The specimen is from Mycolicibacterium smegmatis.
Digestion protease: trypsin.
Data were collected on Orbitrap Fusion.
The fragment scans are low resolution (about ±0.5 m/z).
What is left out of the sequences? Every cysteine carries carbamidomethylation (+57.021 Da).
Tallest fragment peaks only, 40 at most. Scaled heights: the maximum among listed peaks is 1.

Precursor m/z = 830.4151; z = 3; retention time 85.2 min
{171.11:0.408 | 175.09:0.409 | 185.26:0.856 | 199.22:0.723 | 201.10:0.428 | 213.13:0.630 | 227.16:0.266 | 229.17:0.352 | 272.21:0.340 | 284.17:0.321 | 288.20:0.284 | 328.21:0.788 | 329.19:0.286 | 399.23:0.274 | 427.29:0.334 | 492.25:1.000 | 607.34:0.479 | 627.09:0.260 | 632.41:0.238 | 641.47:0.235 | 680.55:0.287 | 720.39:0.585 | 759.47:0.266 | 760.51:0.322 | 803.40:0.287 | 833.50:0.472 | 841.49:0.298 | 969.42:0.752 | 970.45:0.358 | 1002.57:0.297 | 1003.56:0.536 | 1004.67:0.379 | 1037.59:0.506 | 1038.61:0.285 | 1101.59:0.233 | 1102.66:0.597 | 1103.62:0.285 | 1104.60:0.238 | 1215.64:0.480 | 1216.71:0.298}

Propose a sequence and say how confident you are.
LVEDRIDQPDAAEGFILDGYPR
Reliability: confident, 99%

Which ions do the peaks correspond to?
175.09 (y1) | 185.26 (a2) | 213.13 (b2) | 272.21 (y2) | 492.25 (y4) | 607.34 (y5) | 627.09 (b11++) | 720.39 (y6) | 833.50 (y7) | 841.49 (b7) | 969.42 (b8) | 970.45 (b8 M+1) | 1037.59 (y9)

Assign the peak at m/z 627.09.
The ion b11++ gives the peak at m/z 627.09; it corresponds to the first 11 residues (LVEDRIDQPDA), charge 2+.

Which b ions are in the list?
b2, b7, b8 and b11.

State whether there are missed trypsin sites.
Cleavage was missed after R5, for a total of 1.